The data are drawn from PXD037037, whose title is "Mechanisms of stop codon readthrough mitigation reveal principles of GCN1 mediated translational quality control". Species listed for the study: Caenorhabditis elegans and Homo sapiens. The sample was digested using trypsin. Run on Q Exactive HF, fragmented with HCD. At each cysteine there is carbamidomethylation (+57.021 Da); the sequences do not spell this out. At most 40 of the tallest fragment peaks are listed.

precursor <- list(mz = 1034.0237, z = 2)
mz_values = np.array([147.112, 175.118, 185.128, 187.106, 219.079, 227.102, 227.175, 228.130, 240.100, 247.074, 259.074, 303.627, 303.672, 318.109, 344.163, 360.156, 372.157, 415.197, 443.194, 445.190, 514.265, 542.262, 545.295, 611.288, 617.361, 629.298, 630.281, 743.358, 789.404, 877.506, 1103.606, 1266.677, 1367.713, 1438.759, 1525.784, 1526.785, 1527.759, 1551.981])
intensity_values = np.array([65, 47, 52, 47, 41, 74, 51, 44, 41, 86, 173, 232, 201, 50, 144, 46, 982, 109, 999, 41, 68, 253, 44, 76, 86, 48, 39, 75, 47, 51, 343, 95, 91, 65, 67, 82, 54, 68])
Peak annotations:
147.112 → y1 +K
617.361 → y6
877.506 → y8 +FL
1103.606 → y10 +PE
1266.677 → y11 +Y
1367.713 → y12 +T
1438.759 → y13 +A
1525.784 → y14 +S
259.074 → b2 +[-17.0265]-QM[+15.9949]
372.157 → b3 +L
443.194 → b4 +A
542.262 → b5 +V
629.298 → b6 +S
611.288 → b6-H2O
344.163 → a3
415.197 → a4
514.265 → a5
185.128 → int LA
187.106 → int VS
227.102 → int PE
1526.785 → y14 isotope
Candidate sequences:
1. [-17.0265]-QM[+15.9949]LAVSATYPEFLANALTK - 0.99
Modified residues: cyclisation to pyroglutamate on the N-terminus and oxidation on M2
Chemical formula: C94H147N21O29S
Calculated monoisotopic mass: 2066.0394 Da
Mass error: -3.2 ppm
Matched intensity: 77%
Cleavages seen: 11 of 18
Precursor neutral mass: 2066.033 Da